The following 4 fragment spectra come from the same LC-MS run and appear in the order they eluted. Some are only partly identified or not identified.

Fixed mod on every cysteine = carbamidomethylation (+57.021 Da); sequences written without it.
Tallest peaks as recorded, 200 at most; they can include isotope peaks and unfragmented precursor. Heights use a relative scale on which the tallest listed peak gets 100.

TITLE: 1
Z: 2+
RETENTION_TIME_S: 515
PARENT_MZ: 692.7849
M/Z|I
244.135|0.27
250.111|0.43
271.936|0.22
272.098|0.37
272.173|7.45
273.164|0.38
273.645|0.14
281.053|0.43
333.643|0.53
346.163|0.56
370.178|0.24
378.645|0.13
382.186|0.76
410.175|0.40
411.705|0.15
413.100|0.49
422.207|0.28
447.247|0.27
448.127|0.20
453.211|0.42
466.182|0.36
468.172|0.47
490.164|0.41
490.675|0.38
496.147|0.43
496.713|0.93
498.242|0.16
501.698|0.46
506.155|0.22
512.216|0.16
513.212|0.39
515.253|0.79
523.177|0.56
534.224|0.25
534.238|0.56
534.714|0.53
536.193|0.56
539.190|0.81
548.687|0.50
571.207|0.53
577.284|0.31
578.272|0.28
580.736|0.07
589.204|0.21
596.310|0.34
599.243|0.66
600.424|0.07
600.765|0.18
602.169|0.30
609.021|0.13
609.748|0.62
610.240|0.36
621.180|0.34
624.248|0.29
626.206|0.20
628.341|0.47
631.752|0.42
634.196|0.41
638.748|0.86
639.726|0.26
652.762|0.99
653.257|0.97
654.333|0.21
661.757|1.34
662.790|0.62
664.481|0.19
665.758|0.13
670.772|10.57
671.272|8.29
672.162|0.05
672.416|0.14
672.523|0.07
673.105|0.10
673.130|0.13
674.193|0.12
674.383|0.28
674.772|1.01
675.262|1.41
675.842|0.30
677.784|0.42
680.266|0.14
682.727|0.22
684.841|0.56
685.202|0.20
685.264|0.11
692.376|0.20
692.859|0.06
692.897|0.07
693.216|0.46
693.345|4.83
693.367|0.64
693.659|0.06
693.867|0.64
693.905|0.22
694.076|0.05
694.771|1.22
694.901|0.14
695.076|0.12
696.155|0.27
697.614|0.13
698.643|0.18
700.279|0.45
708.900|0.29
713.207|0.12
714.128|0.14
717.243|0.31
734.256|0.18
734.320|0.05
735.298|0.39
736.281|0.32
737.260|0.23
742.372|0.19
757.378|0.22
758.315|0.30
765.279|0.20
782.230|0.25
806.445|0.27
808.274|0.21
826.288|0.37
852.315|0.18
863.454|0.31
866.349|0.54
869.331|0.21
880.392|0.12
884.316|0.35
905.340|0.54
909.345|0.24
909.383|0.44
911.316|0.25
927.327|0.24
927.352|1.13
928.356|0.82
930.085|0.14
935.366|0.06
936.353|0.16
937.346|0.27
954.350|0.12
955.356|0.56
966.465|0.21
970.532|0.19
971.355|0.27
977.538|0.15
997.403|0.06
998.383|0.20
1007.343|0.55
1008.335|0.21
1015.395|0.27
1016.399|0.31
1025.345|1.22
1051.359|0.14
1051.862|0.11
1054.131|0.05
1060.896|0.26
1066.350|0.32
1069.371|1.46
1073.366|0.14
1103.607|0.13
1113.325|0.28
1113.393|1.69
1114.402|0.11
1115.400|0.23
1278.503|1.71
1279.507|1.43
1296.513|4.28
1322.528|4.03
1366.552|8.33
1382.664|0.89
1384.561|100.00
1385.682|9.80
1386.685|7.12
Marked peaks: no ion series assigned
Assignment: unidentified

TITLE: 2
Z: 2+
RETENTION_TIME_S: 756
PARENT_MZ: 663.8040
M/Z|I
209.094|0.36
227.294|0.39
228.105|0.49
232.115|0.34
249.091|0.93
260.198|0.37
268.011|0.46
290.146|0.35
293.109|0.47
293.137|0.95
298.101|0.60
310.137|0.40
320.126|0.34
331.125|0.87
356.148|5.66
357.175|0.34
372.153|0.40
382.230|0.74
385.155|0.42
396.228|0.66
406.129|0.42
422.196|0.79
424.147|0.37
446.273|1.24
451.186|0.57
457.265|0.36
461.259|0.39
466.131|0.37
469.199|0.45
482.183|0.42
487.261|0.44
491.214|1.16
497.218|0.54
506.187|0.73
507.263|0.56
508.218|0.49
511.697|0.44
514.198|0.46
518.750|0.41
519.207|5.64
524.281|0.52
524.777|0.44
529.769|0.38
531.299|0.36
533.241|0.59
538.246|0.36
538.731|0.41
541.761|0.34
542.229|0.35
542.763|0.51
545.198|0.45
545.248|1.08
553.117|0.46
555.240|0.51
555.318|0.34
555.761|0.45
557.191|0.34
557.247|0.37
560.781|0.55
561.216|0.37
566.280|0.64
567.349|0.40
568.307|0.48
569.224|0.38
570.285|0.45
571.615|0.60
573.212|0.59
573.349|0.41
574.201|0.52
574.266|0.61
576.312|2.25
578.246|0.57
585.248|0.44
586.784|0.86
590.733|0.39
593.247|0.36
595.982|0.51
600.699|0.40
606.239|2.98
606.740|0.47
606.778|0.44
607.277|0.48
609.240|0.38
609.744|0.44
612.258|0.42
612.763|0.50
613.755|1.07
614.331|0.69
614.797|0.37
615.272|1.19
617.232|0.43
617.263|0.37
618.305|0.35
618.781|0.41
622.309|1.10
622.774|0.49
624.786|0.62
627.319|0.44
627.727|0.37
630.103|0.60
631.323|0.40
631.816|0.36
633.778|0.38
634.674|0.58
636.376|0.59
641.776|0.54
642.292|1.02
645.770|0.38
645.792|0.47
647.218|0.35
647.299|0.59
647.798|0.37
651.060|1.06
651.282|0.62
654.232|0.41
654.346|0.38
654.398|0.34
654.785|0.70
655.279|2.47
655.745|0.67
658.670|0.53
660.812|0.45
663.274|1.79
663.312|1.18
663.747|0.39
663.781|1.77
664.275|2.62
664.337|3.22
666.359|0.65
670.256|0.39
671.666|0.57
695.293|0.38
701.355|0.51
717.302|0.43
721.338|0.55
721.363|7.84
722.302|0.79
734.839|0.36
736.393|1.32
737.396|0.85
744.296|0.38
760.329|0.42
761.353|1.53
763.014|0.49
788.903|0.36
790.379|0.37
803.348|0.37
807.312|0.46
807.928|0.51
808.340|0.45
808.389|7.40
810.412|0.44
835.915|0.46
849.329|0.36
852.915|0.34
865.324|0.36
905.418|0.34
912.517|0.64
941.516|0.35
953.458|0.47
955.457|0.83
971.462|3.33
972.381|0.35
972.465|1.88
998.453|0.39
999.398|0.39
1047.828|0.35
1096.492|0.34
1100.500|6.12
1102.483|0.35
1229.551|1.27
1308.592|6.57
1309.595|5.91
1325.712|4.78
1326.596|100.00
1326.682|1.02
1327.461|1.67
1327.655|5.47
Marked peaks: precursor (1326.596) | y7 (721.363) | y8 (808.389) | y10 (1100.500) | b3 (356.148) | b4 (519.207) | y9 (971.462) | b5 (606.239) | precursor-NH3(2+) (655.279) | y9 isotope (972.465) | y11 (1229.551) | y4 (446.273) | y11(2+) (615.272) | a4 (491.214) | precursor-H2O(2+) (654.785) | a5 (578.246) | y9-H2O (953.458) | y8-H2O (790.379) | b2-H2O (209.094) | int(SMT) (320.126)
Assignment: PEEYSGSMTLGR
Conf.: almost certain

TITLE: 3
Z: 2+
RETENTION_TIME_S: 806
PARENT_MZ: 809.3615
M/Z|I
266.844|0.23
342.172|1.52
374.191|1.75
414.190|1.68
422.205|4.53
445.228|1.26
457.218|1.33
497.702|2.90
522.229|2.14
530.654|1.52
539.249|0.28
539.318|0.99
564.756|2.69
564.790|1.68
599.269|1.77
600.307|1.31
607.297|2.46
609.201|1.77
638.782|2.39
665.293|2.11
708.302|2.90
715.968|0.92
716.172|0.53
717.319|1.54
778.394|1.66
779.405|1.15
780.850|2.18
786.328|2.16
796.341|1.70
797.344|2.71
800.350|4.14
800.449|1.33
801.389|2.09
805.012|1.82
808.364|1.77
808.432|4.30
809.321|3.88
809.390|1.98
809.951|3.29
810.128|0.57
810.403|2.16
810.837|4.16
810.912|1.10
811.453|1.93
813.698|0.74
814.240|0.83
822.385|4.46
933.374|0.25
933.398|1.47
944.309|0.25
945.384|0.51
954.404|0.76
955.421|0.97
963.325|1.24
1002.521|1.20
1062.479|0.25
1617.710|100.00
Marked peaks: precursor (1617.710) | y4 (422.205) | b8 (822.385) | precursor-H2O(2+) (800.350) | y13-NH3(2+) (708.302) | y11(2+) (638.782) | y14(2+) (780.850) | y9-H2O(2+) (522.229) | y6 (665.293) | y7 (796.341) | b4 (342.172) | y8 (933.398) | b6-H2O (539.249)
Assignment: GQVGNTQHMNEMSGK
Conf.: highly likely

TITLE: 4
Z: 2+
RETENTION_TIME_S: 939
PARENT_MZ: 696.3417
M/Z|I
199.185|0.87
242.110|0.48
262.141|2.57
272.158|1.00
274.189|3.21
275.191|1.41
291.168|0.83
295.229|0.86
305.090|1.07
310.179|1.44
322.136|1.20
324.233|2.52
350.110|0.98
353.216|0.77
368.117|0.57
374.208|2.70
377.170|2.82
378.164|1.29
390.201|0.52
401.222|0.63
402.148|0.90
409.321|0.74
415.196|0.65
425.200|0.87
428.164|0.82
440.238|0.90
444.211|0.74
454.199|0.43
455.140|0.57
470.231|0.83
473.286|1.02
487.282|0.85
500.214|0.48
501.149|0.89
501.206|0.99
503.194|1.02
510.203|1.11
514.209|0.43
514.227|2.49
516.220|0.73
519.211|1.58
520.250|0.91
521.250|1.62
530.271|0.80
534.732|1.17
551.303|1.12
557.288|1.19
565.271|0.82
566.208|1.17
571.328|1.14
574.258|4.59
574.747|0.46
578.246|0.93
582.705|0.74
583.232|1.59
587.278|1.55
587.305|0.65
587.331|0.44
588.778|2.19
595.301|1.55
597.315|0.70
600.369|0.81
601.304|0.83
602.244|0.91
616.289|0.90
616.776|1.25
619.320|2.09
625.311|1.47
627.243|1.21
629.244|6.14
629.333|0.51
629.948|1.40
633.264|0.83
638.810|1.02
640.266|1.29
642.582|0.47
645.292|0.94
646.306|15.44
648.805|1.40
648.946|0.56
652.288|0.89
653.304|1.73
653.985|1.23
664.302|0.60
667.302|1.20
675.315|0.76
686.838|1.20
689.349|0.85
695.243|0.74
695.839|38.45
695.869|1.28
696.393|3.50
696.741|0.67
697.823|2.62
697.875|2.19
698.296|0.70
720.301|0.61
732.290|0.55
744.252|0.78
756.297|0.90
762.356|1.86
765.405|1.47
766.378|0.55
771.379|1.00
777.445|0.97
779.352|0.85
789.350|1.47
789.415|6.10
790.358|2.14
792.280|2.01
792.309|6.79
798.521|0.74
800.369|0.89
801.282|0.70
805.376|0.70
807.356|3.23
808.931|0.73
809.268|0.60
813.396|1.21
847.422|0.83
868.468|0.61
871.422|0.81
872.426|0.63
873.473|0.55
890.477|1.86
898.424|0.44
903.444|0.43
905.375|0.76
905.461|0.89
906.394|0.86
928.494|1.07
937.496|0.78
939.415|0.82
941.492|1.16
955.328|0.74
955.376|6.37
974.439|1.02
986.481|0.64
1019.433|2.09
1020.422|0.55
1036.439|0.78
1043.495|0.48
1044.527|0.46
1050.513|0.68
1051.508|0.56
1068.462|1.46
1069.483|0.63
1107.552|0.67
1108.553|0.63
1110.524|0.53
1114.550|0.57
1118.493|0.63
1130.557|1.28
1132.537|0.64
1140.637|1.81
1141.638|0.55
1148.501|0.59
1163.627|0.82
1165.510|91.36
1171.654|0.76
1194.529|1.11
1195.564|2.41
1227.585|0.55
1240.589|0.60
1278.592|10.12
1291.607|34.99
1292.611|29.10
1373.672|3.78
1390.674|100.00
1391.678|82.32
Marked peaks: y9 (1165.510) | precursor (1391.678) | y10 (1278.592) | y6 (792.309) | y7 (955.376) | y5 (629.244) | y9-H2O(2+) (574.258) | y3 (377.170) | int(PLY) (374.208) | y2 (262.141) | b3 (324.233) | y4 (514.227) | int(PLYYDH) (789.350) | y8 (1068.462) | b9 (1130.557) | y8(2+) (534.732) | b5 (600.369) | y9-NH3 (1148.501) | int(DHN(deam)) (368.117) | b10-H2O (1227.585) | y9-NH3(2+) (574.747)
Assignment: ILPLYYDHN(deam)DK
Conf.: almost certain

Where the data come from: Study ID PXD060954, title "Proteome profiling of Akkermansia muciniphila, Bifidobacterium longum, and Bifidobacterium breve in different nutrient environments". The sample was taken from Akkermansia muciniphila ATCC BAA-835. Experimental condition: strain: ATCC BAA-835; treatment: monoculture; medium: BHI base medium; material: cell pellet; time: 24 h. Enzymatic digestion was performed using trypsin. Acquisition instrument: timsTOF Pro.